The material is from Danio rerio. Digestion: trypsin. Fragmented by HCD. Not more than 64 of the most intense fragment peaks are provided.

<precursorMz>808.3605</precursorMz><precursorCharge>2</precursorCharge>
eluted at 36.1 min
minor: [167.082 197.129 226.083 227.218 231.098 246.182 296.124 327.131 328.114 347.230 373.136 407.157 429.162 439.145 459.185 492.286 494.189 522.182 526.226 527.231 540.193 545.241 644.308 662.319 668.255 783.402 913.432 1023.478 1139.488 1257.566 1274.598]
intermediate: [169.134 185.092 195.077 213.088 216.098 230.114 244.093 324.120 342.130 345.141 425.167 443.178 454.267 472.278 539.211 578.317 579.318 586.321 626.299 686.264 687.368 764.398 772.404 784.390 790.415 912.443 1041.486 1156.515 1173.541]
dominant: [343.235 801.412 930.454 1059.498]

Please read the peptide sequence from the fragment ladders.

Converting the precursor at m/z 808.3605 (2+) to neutral mass gives 1614.706 Da.

The y ions, taken from the C-terminus, build up from water plus a proton (19.018):
y2 246.182: +227.164 = a gap consistent with K + V
y3 343.235: +97.053 = P
y4 472.278: +129.043 = E
y5 586.321: +114.043 = N
y6 687.368: +101.047 = T
y7 801.412: +114.044 = N
y8 930.454: +129.042 = E
y9 1059.498: +129.044 = E
y10 1173.541: +114.043 = N
y11 1274.598: +101.057 = T
Gap between the last y ion and the whole peptide (MH+): 341.12 = a gap of unknown composition

b-ion series, N-terminus onward, starting at 1.007 (a proton):
b2 213.088: +212.081 = a gap consistent with D + P
b3 342.130: +129.042 = E
b4 443.178: +101.048 = T
b6 686.264: +243.086 = a gap consistent with D + Q, or E + N, or G + W

The steps fix [212.081]ETNEENTNEP[227.164], where a mass stands for residues that they leave open.

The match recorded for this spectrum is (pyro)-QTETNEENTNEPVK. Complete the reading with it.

(pyro)-QT accounts for the 212.081 gap (calc. 212.080).
VK accounts for the 227.164 gap (calc. 227.163).
The whole peptide comes to 1614.701 Da, against 1614.706 measured.

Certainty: 99%
Ions assigned: 246.182 [y2], 343.235 [y3], 472.278 [y4], 586.321 [y5], 687.368 [y6], 801.412 [y7], 930.454 [y8], 1059.498 [y9], 1173.541 [y10], 1274.598 [y11], 213.088 [b2], 342.130 [b3], 443.178 [b4], 686.264 [b6], 454.267 [y4-H2O], 783.402 [y7-H2O], 784.390 [y7-NH3], 912.443 [y8-H2O], 913.432 [y8-NH3], 1041.486 [y9-H2O], 1156.515 [y10-NH3], 1257.566 [y11-NH3], 195.077 [b2-H2O], 324.120 [b3-H2O], 425.167 [b4-H2O], 539.211 [b5-H2O], 540.193 [b5-NH3], 668.255 [b6-H2O], 185.092 [a2], 169.134 [internal PV-CO], 197.129 [internal PV], 216.098 [internal TN], 226.083 [internal NE-H2O], 231.098 [internal TE], 244.093 [internal NE], 327.131 [internal ETN-H2O], 345.141 [internal ETN], 373.136 [internal NEE], 459.185 [internal ENTN]